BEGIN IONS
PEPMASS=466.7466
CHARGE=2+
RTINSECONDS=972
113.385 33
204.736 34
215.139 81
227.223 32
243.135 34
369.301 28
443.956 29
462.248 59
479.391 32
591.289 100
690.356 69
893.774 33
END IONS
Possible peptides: {"ELVEIC(+71.04)R": 0.70, "anything else": 0.30}
Observed mass: 931.479 Da
Identified fragments: a2 at 215.14; b2 at 243.14; y3 at 462.25; y4 at 591.29; y5 at 690.36

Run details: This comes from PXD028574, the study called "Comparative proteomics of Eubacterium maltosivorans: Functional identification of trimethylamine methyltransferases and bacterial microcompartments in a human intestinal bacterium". The sample was prepared from Eubacterium maltosivorans. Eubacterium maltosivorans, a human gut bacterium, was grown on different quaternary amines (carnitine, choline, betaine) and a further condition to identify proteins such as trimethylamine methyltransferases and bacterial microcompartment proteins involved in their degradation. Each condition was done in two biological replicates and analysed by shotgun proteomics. The sample: material: cells; medium: basal medium with 2.5 g/L peptone and 2.5 g/L yeast extract; treatment: carnitine; dose: 20 mM; time: late exponential phase. Proteins were digested with trypsin. Instrument: Orbitrap Exploris 480 (fragmentation by HCD).